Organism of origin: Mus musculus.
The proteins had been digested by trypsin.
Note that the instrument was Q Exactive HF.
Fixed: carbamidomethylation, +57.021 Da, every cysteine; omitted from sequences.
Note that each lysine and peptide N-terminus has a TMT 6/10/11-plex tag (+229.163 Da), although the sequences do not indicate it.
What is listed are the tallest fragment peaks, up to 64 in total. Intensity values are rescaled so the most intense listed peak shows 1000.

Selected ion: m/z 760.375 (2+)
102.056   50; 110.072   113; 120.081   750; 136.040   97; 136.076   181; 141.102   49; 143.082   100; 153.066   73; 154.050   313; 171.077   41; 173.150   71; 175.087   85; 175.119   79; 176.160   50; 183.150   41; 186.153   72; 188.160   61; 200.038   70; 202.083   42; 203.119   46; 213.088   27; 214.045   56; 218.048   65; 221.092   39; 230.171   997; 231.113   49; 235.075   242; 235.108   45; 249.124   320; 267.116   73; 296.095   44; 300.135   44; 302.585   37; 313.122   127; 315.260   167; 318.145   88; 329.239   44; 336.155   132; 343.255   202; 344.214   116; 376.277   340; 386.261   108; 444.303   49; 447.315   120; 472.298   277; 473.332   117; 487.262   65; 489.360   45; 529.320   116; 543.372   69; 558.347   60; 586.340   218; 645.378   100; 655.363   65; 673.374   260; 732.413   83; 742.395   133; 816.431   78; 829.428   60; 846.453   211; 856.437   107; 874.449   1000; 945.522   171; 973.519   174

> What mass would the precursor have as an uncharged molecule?
A neutral mass of 1518.735 Da follows from (m/z − 1.00728) × 2.

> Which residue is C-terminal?
F, phenylalanine.

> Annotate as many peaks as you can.
- 874.449: b7
- 230.171: intact tag
- 120.081: imm(F)
- 249.124: y2-64
- 472.298: b2
- 673.374: b5
- 586.340: b4
- 846.453: a7
- 343.255: b1
- 973.519: b8
- 945.522: a8
- 315.260: a1
- 742.395: b6-18
- 336.155: y3-64
- 313.122: y2
- 529.320: b3
- 856.437: b7-18
- 645.378: a5
- 655.363: b5-18
- 558.347: a4
- 102.056: imm(E)
- 444.303: a2
- 202.083: int. GGS

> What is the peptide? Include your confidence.
#1 IEGGSSNVFSM(ox)F, secure

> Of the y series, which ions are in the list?
y2.

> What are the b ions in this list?
b1, b2, b3, b4, b5, b7 and b8.